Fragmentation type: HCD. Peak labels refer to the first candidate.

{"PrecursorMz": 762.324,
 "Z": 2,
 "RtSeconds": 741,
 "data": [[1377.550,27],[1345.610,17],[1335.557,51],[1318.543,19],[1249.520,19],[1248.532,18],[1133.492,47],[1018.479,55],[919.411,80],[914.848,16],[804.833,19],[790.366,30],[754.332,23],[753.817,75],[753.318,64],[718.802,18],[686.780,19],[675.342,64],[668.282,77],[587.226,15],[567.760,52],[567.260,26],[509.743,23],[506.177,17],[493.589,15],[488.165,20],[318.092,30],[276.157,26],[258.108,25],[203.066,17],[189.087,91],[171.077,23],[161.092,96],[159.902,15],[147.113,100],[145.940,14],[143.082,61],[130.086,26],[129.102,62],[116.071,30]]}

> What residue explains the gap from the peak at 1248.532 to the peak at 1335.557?
Peak-to-peak difference 87.025; matches serine (S), residue mass 87.032.

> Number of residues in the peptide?
Residues: 13.

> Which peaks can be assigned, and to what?
m/z 147.113: y1
m/z 276.157: y2
m/z 675.342: y5
m/z 790.366: y6
m/z 919.411: y7
m/z 1018.479: y8
m/z 509.743: y8++
m/z 1133.492: y9
m/z 567.260: y9++
m/z 1248.532: y10
m/z 1335.557: y11
m/z 668.282: y11++
m/z 718.802: y12++
m/z 189.087: b2
m/z 506.177: b5
m/z 1377.550: b12
m/z 129.102: y1-H2O
m/z 130.086: y1-NH3
m/z 1318.543: y11-NH3
m/z 171.077: b2-H2O
m/z 258.108: b3-H2O
m/z 488.165: b5-H2O
m/z 587.226: b6-H2O
m/z 161.092: a2
m/z 753.318: p-H2O++
m/z 753.817: p-NH3++
m/z 203.066: internal SD
m/z 318.092: internal SDD

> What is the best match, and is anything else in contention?
STSDDVEDRENEK
Confidence: 99%